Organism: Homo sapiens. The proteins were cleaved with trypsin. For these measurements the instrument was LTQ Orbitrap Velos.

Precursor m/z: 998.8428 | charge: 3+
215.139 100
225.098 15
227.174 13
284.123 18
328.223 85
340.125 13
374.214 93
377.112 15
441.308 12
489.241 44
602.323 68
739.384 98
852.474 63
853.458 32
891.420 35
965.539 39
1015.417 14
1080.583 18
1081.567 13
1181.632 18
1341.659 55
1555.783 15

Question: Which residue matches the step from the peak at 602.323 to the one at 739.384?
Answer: The match is histidine (H): gap 137.061, residue mass 137.059.

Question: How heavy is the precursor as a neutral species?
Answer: The expression (m/z − 1.00728) × 3 evaluates to 2993.507 Da.

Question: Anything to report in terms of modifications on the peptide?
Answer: Yep: carbamidomethylation on C16.

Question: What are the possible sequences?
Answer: TLLIVSHDQGFLDDVC(cam)TDIIHLDAQR
Confidence in the match: almost certain

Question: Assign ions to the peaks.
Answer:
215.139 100 b2
225.098 15 SH internal
227.174 13 LL internal
284.123 18 unassigned
328.223 85 b3
340.125 13 SHD internal
374.214 93 y3
377.112 15 C(cam)TD internal
441.308 12 b4
489.241 44 y4
602.323 68 y5
739.384 98 y6
852.474 63 y7
853.458 32 unassigned
891.420 35 unassigned
965.539 39 unassigned
1015.417 14 unassigned
1080.583 18 y9
1081.567 13 unassigned
1181.632 18 y10
1341.659 55 y11
1555.783 15 unassigned

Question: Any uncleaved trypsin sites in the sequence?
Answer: No missed cleavages.

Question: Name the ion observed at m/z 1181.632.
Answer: m/z 1181.632 is due to y10, that is, the last 10 residues (TDIIHLDAQR), charge 1+.